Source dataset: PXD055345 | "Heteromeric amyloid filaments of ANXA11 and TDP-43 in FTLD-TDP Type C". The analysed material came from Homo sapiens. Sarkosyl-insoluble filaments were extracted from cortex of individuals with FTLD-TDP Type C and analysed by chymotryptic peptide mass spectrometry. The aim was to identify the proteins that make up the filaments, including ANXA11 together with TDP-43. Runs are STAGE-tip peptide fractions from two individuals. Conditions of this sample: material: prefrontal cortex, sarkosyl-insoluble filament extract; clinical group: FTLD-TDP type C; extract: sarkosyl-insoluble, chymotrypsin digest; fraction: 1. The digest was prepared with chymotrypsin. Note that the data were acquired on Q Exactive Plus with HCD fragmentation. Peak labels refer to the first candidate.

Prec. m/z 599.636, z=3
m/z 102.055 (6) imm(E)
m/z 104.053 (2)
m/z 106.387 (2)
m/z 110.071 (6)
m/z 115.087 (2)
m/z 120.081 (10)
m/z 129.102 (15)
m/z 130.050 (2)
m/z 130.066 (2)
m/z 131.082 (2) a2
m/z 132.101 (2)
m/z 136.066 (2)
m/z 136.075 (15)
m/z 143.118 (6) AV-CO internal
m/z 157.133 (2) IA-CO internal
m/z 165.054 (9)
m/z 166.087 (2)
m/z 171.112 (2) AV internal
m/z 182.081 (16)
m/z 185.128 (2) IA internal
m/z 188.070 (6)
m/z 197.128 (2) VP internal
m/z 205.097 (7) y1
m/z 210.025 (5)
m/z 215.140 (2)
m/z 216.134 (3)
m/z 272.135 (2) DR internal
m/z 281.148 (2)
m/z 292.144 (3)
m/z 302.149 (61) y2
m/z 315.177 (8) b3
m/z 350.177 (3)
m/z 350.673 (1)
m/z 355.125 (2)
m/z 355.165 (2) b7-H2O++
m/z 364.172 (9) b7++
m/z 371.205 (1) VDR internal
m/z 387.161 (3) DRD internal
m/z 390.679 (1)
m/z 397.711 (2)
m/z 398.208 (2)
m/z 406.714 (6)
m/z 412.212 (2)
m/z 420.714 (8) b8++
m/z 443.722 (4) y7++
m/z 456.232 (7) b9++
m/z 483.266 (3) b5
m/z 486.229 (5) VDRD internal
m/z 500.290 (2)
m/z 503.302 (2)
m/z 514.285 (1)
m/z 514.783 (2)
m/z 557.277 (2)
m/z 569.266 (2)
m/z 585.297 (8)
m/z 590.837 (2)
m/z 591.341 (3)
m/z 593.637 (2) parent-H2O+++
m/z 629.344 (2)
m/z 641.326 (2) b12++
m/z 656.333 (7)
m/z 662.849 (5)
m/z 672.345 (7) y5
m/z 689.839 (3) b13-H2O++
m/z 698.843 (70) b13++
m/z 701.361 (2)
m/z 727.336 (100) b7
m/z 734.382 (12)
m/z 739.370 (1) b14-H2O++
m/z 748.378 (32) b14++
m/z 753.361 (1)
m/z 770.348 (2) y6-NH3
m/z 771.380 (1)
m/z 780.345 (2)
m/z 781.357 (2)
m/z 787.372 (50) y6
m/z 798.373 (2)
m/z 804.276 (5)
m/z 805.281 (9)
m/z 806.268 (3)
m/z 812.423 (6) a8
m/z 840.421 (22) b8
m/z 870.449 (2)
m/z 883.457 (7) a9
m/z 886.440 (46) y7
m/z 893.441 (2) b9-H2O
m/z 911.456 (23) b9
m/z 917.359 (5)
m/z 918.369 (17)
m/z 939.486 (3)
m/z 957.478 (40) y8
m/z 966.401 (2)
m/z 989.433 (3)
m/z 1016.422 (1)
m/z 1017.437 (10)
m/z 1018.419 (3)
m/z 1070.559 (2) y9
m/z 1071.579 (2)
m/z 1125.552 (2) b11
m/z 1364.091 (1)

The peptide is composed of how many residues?
A total of 16 residues.

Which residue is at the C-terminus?
Residue: tryptophan (W).

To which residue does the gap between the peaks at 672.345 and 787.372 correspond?
Taking the difference yields 115.027, in agreement with aspartate (D), residue mass 115.027.

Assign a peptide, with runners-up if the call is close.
{"SARPADEIAVDRDVPW": "firm, 99%"}

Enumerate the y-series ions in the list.
y1, y2, y5, y6, y7, y8 and y9.

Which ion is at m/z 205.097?
The annotation at m/z 205.097 is y1, which stands for the last residue (W), charge 1+.

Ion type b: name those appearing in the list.
b3, b5, b7, b8, b9, b11, b12, b13 and b14.